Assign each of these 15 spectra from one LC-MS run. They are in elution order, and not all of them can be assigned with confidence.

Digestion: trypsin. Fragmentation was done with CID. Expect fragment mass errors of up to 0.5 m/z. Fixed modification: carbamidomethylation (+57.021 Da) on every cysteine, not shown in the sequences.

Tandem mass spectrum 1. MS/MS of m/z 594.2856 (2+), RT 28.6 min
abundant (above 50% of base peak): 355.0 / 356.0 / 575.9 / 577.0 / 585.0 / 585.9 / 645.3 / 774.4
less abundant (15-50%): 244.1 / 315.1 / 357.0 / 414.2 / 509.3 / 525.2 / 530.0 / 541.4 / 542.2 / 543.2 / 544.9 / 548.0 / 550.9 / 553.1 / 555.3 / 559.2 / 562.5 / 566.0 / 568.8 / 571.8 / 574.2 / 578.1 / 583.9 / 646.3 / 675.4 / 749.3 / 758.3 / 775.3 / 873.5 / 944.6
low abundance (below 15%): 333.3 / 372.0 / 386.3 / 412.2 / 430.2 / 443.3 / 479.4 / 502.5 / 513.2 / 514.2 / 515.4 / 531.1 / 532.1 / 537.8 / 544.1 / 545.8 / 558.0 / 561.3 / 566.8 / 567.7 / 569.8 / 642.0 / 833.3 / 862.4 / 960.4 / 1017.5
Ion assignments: 645.3 y6 | 758.3 y7 | 873.5 y8 | 960.4 y9 | 1017.5 y10 | 509.3 y10++ | 537.8 y11++ | 315.1 b4 | 430.2 b5 | 543.2 b6 | 244.1 y2-H2O | 412.2 b5-H2O | 525.2 b6-H2O | 585.0 parent-H2O++ | 646.3 y6 isotope
Match: LGGSDLPNDGSR
Posterior probability: 99%
Competing matches: nothing close

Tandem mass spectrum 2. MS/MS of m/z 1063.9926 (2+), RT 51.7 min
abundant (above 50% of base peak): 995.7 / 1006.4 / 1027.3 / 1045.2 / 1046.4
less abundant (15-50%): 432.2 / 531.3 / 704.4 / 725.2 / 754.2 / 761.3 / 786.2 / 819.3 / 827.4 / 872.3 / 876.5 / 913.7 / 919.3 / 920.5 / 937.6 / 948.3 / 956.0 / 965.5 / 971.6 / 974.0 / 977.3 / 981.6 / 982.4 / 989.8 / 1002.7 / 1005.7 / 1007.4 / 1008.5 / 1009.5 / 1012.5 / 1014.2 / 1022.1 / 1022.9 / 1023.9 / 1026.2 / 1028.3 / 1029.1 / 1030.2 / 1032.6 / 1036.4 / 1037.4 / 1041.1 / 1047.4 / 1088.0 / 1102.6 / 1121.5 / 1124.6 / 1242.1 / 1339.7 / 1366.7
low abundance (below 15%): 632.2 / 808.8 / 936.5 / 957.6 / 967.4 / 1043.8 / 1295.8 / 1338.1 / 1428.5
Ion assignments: 704.4 y6 | 919.3 y8 | 1006.4 y9 | 957.6 y16++ | 1121.5 b10 | 1007.4 y9 isotope
Match: AAAETYCQLLSSQSDNNVR
Posterior probability: 90%
Competing matches: nothing close

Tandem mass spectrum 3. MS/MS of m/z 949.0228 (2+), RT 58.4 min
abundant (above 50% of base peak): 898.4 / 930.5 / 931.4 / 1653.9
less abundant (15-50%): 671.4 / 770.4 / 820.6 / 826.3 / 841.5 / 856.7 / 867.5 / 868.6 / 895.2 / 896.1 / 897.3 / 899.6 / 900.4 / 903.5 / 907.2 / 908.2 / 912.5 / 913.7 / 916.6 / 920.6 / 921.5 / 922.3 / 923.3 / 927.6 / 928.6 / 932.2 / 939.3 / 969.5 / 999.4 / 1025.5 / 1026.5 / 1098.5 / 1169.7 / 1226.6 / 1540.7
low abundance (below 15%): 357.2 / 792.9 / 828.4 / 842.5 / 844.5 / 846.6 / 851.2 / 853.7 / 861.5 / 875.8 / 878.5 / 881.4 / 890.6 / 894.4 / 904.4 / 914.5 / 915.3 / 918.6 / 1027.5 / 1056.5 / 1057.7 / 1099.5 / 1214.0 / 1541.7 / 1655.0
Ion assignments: 357.2 y3 | 671.4 y7 | 770.4 y8 | 841.5 y9 | 898.4 y10 | 969.5 y11 | 1098.5 y12 | 1169.7 y13 | 792.9 y17++ | 828.4 y18++ | 928.6 b9 | 999.4 b10 | 1056.5 b11 | 1226.6 b13 | 1540.7 b17 | 1653.9 b18 | 842.5 y9 isotope | 899.6 y10 isotope | 1099.5 y12 isotope | 1541.7 b17 isotope | 1655.0 b18 isotope
Match: LQAQSSLAEAGAVSGVALPK
Posterior probability: 99%
Competing matches: nothing close

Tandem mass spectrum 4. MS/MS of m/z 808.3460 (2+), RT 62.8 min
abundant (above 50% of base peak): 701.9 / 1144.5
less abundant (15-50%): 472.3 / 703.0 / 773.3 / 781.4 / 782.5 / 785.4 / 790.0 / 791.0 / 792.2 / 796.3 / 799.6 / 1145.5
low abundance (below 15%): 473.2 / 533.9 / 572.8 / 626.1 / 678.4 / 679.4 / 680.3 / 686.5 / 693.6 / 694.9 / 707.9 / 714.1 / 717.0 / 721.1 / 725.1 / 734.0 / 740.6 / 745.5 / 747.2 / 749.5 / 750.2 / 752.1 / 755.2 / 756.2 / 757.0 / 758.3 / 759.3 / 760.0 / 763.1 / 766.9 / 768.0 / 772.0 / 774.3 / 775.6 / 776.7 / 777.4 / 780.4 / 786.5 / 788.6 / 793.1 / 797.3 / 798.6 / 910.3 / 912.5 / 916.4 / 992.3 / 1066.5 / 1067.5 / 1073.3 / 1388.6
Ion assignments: 785.4 y6 | 916.4 y7 | 1144.5 y9 | 572.8 y9++ | 1388.6 y11 | 694.9 y11++ | 752.1 y12++ | 472.3 b4 | 799.6 parent-H2O++ | 473.2 b4 isotope | 1145.5 y9 isotope
Match: INDEPMMNDSFFR
Posterior probability: 90%
Competing matches: nothing close

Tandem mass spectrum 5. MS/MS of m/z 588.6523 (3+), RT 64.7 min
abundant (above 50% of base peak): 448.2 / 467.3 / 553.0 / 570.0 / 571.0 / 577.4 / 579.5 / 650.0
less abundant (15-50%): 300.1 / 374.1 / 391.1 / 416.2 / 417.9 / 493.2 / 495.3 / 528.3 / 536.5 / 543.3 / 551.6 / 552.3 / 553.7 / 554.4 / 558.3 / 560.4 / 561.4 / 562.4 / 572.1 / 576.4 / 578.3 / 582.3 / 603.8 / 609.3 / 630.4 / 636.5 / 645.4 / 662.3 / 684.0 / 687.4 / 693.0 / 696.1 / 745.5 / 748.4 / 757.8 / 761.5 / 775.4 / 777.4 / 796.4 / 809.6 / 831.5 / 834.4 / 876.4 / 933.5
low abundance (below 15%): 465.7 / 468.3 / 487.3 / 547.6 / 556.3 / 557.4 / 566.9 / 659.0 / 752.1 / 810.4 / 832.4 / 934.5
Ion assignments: 374.1 y3 | 487.3 y4 | 558.3 y5 | 645.4 y6 | 831.5 y7 | 465.7 y8++ | 834.4 b8 | 417.9 b8++ | 933.5 b9 | 467.3 b9++ | 560.4 b10++ | 603.8 b11++ | 696.1 b13++ | 745.5 b14++ | 809.6 b15++ | 832.4 y7 isotope | 934.5 b9 isotope
Match: SGHNLDPLVWSALVQK
Posterior probability: 99%
Competing matches: nothing close

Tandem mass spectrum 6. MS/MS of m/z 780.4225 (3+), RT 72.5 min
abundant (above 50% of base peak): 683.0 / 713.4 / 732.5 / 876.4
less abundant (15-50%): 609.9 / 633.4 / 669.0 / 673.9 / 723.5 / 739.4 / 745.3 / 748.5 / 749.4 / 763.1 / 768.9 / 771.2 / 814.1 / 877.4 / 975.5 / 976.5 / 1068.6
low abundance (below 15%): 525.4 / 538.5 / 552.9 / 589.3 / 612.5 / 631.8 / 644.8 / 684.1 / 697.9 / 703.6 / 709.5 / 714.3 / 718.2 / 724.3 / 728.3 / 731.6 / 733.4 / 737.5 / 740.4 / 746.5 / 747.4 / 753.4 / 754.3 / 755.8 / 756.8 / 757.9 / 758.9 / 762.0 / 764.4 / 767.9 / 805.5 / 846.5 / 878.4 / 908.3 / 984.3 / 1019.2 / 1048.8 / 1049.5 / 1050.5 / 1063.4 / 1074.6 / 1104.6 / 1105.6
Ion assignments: 713.4 y7 | 876.4 y8 | 975.5 y9 | 1074.6 y10 | 908.3 b9 | 633.4 b12++ | 683.0 b13++ | 732.5 b14++ | 814.1 b15++ | 1019.2 b19++ | 1068.6 b20++ | 673.9 b13-H2O++ | 723.5 b14-H2O++ | 714.3 y7 isotope | 877.4 y8 isotope | 976.5 y9 isotope
Match: TLTAVHDGILEDVVYPAEIVGK
Posterior probability: 60%
Competing matches: TLTAVHDGLLEDVVYPAEIVGK (prob. 25%)

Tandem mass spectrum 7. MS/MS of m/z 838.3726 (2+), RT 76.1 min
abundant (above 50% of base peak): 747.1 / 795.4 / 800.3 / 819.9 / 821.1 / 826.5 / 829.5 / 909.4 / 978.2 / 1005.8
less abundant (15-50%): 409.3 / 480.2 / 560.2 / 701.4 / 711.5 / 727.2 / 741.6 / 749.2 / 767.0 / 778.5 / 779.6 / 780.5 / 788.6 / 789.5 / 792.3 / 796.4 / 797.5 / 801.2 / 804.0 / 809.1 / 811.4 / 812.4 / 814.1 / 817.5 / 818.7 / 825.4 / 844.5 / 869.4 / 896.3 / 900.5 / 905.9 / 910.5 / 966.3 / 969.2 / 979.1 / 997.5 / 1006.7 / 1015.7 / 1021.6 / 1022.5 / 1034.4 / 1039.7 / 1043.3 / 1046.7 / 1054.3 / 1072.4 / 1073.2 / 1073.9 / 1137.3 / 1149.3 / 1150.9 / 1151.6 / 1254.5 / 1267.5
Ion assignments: 409.3 y3 | 480.2 y4 | 795.4 y7 | 909.4 y8 | 1022.5 y9 | 1267.5 b11 | 560.2 y10-H2O++ | 749.2 b6-H2O | 829.5 parent-H2O++ | 796.4 y7 isotope | 910.5 y8 isotope
Match: MYEDDINPFAAFSR
Posterior probability: 99%
Competing matches: nothing close

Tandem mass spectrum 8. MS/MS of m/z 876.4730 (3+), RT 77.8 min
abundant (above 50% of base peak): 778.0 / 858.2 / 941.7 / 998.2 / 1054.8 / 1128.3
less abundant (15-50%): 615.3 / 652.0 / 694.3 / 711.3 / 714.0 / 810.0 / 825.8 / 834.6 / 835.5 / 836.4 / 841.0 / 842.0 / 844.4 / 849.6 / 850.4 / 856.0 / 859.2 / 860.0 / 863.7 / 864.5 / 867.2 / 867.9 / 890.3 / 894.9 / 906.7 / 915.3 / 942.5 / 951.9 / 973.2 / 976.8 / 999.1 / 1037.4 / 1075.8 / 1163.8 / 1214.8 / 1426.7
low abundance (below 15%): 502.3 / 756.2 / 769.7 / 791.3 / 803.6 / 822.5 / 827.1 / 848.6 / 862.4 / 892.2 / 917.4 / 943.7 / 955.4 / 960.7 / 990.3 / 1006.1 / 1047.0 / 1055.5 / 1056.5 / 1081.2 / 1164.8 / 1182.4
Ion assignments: 844.4 y7 | 1426.7 y12 | 714.0 y12++ | 778.0 y13++ | 834.6 y14++ | 941.7 y16++ | 998.2 y17++ | 1054.8 y18++ | 1128.3 y19++ | 1163.8 y20++ | 810.0 y21+++ | 502.3 b5-H2O | 615.3 b6-H2O | 1055.5 b10-H2O
Match: EATAFLLDVLKPNLEEHAFLQTK
Posterior probability: 90%
Competing matches: nothing close

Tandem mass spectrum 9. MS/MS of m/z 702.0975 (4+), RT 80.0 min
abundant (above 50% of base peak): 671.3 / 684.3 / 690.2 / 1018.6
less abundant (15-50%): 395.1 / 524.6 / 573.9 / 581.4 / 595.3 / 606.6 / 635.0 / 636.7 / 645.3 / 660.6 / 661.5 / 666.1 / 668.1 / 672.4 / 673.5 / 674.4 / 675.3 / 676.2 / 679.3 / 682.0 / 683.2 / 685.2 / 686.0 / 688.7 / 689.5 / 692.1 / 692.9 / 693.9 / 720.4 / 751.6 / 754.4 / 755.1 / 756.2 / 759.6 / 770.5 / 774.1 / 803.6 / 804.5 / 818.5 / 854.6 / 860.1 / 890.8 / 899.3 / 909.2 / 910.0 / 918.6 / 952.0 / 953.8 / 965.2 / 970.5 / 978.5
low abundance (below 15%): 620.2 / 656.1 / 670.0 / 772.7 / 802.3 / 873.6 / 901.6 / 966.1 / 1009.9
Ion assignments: 671.3 y6 | 770.5 y7 | 899.3 y8 | 970.5 y9 | 692.1 y13++ | 873.6 y16++ | 802.3 b7 | 818.5 b14++ | 918.6 b16++ | 953.8 b17++ | 1018.6 b18++ | 656.1 b6-H2O | 672.4 y6 isotope
Match: NDEEDAKEELYSLVTVAEVPQEGLK
Posterior probability: 90%
Competing matches: nothing close

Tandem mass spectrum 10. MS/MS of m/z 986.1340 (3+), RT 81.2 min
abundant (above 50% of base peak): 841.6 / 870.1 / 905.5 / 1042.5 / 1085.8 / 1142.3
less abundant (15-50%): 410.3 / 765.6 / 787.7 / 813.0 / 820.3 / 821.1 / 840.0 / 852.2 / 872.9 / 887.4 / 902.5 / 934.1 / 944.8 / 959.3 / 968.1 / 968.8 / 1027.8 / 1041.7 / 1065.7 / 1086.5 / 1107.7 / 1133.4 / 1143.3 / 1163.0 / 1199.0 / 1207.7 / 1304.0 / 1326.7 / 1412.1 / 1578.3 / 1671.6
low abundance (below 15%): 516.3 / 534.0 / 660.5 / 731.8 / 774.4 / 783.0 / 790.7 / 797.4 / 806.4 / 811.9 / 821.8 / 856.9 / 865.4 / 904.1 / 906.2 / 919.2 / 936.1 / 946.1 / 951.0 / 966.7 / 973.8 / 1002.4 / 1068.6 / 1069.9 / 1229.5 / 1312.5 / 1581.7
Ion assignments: 813.0 y16++ | 841.6 y17++ | 870.1 y18++ | 905.5 y19++ | 1042.5 y21++ | 1085.8 y22++ | 1142.3 y23++ | 1199.0 y24++ | 968.8 b19++ | 1069.9 b21++ | 1229.5 b25++ | 902.5 y9-NH3 | 919.2 y9 or b18++
Match: ASSEWILSCLAGGGDIYGVTTGFGGTSHR
Posterior probability: 90%
Competing matches: nothing close

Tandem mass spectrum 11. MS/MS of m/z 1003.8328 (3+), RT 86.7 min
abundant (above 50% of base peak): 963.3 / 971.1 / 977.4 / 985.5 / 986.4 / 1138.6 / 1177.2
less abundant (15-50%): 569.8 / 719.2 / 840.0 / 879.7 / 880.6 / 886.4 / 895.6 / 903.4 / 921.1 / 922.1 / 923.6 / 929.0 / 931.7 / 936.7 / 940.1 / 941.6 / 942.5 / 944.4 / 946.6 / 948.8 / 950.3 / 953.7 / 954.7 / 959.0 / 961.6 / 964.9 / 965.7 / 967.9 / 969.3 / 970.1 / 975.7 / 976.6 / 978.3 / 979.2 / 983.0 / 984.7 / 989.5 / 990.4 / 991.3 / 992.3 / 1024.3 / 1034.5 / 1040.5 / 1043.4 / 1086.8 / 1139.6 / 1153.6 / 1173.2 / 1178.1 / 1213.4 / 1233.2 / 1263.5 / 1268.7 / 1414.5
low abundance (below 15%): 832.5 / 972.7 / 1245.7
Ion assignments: 942.5 y7 | 1138.6 y9 | 569.8 y9++ | 929.0 y15++ | 941.6 b10 | 1040.5 b11 | 1153.6 b12 | 1268.7 b13 | 936.7 b18++ | 1034.5 b20++ | 1139.6 y9 isotope
Match: AIAEGNLNSAVIDCCIGIPVYFTDLQR
Posterior probability: 60%
Competing matches: nothing close

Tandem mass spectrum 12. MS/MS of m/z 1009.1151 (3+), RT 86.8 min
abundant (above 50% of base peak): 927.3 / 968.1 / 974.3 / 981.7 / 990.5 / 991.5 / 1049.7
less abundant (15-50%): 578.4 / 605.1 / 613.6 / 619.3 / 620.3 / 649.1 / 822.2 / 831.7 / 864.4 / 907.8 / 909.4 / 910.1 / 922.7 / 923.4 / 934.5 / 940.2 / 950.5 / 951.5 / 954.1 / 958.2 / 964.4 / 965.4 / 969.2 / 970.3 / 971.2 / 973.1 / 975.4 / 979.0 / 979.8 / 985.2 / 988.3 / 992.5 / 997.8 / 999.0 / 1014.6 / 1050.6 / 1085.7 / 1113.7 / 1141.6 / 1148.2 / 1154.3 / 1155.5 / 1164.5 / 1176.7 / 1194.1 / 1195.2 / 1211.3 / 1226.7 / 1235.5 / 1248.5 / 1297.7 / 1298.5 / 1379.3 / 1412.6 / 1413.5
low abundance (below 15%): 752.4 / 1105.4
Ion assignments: 927.3 y8 | 1155.5 b13 | 1226.7 b14 | 1297.7 b15 | 1412.6 b16 | 864.4 b19++ | 907.8 b20++ | 979.0 b22++ | 1014.6 b23++ | 1085.7 b25++ | 1379.3 b30++ | 934.5 b21-H2O++ | 909.4 y8-H2O or b10-NH3 | 1413.5 b16 isotope
Match: FPDQPAAGAASAAAADPFASAAAAAEDDDLYS
Posterior probability: 60%
Competing matches: nothing close

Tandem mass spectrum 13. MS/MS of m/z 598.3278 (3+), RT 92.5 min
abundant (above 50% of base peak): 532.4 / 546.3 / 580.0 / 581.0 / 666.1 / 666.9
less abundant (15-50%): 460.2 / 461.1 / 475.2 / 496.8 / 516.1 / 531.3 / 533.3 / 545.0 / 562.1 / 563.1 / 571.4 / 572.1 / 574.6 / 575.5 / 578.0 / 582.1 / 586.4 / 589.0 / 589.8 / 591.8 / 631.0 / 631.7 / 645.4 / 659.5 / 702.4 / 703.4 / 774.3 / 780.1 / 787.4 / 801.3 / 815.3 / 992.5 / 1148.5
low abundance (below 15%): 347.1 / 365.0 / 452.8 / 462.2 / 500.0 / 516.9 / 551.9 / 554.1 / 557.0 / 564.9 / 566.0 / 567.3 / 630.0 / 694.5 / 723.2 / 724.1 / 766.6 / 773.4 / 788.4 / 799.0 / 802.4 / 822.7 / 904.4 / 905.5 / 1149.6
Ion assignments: 347.1 y3 | 475.2 y5 | 532.4 y6 | 645.4 y7 | 702.4 y8 | 801.3 y9 | 780.1 y16++ | 992.5 b9 | 496.8 b9++ | 546.3 b10++ | 1148.5 b11 | 631.0 b12++ | 533.3 y6 isotope | 703.4 y8 isotope | 1149.6 b11 isotope
Match: SFLSELSEVVGIGGASIK
Posterior probability: 90%
Competing matches: nothing close

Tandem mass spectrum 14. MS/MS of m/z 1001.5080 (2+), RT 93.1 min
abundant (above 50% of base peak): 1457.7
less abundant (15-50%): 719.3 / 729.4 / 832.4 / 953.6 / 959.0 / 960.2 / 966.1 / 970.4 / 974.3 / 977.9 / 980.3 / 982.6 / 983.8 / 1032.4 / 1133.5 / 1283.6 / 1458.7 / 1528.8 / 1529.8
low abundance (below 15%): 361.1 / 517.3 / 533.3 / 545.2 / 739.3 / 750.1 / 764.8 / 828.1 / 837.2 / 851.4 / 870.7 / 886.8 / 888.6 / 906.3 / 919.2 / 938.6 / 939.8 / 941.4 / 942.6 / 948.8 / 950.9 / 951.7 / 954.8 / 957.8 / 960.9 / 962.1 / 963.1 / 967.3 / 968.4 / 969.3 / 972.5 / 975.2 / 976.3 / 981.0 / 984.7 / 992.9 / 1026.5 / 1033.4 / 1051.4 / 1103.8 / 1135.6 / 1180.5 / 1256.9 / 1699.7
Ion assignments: 533.3 y5 | 719.3 y7 | 832.4 y8 | 1032.4 y10 | 1133.5 y11 | 1457.7 y14 | 729.4 y14++ | 1528.8 y15 | 764.8 y15++ | 361.1 b3 | 545.2 b5 | 970.4 b9 | 1283.6 b12 | 1699.7 b16 | 739.3 b7-NH3 | 851.4 b8-H2O | 1033.4 y10 isotope | 1458.7 y14 isotope | 1529.8 y15 isotope
Match: MNDIAPNLTSLIGEMVGAR
Posterior probability: 99%
Competing matches: nothing close

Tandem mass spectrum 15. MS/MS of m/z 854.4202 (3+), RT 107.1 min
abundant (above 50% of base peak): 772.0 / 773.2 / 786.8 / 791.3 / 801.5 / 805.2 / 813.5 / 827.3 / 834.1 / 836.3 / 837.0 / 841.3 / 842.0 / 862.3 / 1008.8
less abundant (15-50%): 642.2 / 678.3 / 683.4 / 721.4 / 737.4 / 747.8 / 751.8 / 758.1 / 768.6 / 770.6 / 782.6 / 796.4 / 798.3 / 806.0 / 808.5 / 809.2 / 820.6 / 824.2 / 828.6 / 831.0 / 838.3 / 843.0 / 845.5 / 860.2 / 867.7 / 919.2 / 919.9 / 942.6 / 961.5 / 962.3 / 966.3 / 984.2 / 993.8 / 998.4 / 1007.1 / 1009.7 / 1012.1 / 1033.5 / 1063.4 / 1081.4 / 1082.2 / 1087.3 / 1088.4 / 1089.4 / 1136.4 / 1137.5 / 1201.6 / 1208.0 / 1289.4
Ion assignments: 678.3 y6 | 791.3 y7 | 862.3 y8 | 961.5 y9 | 1289.4 y12 | 737.4 y14++ | 786.8 y15++ | 966.3 y18++ | 1201.6 b11 | 942.6 b18++ | 1007.1 b19++ | 1137.5 b21++ | 1208.0 b23++
Match: AEEDVSNIMVLAEQAVALEMEAAK
Posterior probability: 90%
Competing matches: nothing close